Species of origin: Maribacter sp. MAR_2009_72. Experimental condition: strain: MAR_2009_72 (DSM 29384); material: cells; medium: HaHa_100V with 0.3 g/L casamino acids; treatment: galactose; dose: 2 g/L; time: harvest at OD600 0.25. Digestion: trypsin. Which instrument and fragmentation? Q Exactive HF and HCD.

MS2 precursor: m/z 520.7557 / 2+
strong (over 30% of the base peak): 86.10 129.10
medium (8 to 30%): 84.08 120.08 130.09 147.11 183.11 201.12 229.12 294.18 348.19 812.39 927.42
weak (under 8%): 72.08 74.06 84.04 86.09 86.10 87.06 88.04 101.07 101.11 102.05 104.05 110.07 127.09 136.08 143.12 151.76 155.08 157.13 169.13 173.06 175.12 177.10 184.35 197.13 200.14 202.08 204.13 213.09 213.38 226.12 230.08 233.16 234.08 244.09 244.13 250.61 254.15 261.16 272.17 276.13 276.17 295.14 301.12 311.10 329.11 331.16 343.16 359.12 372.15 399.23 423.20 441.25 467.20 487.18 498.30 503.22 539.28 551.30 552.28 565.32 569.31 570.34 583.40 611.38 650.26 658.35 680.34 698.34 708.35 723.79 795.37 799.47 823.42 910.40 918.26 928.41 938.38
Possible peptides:
- LDNEQFFK [almost certain]
Mods: none
Theoretical neutral mass: 1039.4975 Da
Backbone bonds with an ion: 7 of 7
Order not fixed by the main ion series: none
Fragment ions: 84.04 imm. E-H2O | 84.08 imm. K-NH3 | 86.10 imm. L/I | 87.06 imm. N | 88.04 imm. D | 101.07 imm. Q | 101.11 imm. K | 102.05 imm. E | 120.08 imm. F | 129.10 y(1)-H2O | 130.09 y(1)-NH3 | 147.11 y(1) | 201.12 a(2) | 202.08 internal DN-CO | 229.12 b(2) | 230.08 internal DN | 244.09 internal NE | 276.13 internal QF | 276.17 y(2)-H2O | 294.18 y(2) | 295.14 internal FF | 343.16 b(3) | 359.12 internal DNE | 372.15 internal NEQ | 423.20 internal QFF | 441.25 y(3) | 487.18 internal DNEQ | 551.30 y(4)-H2O | 552.28 y(4)-NH3 | 569.31 y(4) | 680.34 y(5)-H2O | 698.34 y(5) | 795.37 y(6)-NH3 | 812.39 y(6) | 910.40 y(7)-NH3 | 927.42 y(7)
Probably co-isolated: RLEVLKEEGITFK (3+, m/z 521.30): 399.23 b(3) | 498.30 b(4) | 611.38 b(5) | 823.42 y(7)